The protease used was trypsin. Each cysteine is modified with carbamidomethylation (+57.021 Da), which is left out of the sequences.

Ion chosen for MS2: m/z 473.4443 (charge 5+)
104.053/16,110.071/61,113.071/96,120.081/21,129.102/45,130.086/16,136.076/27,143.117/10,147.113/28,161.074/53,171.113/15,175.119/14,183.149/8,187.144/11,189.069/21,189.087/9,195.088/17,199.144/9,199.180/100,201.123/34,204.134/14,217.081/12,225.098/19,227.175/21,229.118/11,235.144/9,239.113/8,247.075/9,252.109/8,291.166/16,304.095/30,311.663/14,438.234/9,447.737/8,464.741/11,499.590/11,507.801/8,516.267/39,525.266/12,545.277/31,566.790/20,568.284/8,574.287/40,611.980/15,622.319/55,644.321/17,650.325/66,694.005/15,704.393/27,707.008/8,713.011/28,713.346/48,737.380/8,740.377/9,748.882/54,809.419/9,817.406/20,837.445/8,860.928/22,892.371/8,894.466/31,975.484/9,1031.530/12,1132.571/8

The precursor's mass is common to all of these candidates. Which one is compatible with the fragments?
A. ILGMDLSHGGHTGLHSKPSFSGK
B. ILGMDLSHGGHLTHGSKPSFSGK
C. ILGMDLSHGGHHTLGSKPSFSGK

Chosen: B (ILGMDLSHGGHLTHGSKPSFSGK). Series b and y, matched ions: 19 for A, 25 for B and 21 for C.

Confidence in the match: 99%
Annotated peaks: immonium M at 104.053, immonium H at 110.071, immonium F at 120.081, y1-H2O at 129.102, y1-NH3 at 130.086, int. LG-CO at 143.117, y1 at 147.113, int. GM-CO at 161.074, int. LG at 171.113, int. GM at 189.069, int. HG at 195.088, a2 at 199.180, int. LS at 201.123, y2 at 204.134, int. SH at 225.098, b2 at 227.175, int. DL at 229.118, int. TH at 239.113, int. MD at 247.075, int. HGG at 252.109, y3 at 291.166, int. GMD at 304.095, y6++ at 311.663, y4 at 438.234, y9++ at 447.737, y15+++ at 499.590, y10++ at 516.267, y5 at 525.266, y16+++ at 545.277, y11++ at 566.790, y17+++ at 574.287, y18+++ at 611.980, y6 at 622.319, y19+++ at 650.325, y20+++ at 694.005, y21+++ at 713.011, y21+++ isotope at 713.346, y15++ at 748.882, y16++ at 817.406, y8 at 837.445, y17++ at 860.928, y9 at 894.466, y10 at 1031.530, y11 at 1132.571